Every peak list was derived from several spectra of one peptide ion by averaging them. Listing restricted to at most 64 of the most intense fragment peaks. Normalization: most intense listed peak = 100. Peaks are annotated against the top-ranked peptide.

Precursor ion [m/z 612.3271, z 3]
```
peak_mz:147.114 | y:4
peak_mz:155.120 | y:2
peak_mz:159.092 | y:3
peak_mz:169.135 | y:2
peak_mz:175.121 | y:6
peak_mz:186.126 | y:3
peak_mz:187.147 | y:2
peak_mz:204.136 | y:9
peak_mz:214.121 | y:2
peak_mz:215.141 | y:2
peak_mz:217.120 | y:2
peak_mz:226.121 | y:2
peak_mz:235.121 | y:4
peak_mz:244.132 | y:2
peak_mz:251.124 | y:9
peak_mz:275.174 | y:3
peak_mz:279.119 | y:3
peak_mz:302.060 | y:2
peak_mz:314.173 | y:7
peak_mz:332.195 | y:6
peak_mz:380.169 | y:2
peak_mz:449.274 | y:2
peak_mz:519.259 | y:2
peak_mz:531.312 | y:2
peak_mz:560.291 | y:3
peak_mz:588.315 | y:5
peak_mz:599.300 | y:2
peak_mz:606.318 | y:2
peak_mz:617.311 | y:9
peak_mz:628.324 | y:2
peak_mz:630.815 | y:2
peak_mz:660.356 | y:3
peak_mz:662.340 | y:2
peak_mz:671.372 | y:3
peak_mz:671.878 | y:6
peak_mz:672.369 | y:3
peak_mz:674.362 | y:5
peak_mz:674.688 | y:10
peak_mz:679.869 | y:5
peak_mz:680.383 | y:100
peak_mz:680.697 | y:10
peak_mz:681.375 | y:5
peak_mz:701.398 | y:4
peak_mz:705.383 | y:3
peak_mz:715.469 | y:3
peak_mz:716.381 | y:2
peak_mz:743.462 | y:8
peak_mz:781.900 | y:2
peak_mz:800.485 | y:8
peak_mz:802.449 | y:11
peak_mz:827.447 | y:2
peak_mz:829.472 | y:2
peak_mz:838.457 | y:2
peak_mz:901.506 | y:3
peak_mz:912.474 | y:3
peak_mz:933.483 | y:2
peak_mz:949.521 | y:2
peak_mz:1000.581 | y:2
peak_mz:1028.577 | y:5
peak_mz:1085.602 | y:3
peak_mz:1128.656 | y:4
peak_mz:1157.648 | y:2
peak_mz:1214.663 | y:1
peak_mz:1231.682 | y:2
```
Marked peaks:
y1: 147.114
y2: 204.136
y3: 275.174
y4: 332.195
y6: 560.291
y7: 617.311
y8: 716.381
y9: 829.472
y13++: 680.383
y2-H2O: 186.126
y13-NH3++: 671.878
int(RNIF): 531.312
y13-NH3++ M+1: 672.369
Matches:
#1 M[Oxidation]AEKRNIFLVGPMGAGK | 99%
Mods: oxidation on M1
Molecular formula: C80H135N23O22S2
Bond coverage: 9 of 16
Protein: Shikimate kinase 1 (aroK, P0A6D7)
Organism: Escherichia coli
Residues the ladder does not order: M1-K4, R5-F8, P12-M13

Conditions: The sample originates from Escherichia coli. Fragmentation | HCD.